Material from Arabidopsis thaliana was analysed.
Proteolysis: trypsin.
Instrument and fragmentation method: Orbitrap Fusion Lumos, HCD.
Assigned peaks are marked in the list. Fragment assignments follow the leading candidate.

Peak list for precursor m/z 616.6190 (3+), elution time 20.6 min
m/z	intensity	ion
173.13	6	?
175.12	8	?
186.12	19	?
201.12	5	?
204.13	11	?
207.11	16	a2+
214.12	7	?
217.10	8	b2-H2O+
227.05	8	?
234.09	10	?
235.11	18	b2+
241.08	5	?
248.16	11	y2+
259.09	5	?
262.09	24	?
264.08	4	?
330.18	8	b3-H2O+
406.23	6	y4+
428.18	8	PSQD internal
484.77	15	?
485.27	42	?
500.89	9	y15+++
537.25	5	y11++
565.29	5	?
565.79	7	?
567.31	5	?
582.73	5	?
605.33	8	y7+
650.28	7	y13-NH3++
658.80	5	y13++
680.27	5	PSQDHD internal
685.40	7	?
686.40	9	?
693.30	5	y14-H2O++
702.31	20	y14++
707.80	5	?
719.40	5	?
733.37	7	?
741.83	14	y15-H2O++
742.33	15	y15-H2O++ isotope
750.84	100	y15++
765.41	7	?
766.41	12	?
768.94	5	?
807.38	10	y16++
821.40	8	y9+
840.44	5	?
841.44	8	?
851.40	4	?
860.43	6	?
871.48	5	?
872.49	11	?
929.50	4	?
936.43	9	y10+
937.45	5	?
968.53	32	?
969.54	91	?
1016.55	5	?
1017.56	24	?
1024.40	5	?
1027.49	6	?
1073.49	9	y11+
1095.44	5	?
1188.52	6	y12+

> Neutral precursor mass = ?
Neutral mass = 3 × (m/z − 1.00728) = 1846.835 Da.

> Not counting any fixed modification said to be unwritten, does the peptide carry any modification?
Nope.

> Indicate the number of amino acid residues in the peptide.
Residue count: 18.

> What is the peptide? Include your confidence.
1) FSIPSQDHDSEGAASATK - 0.99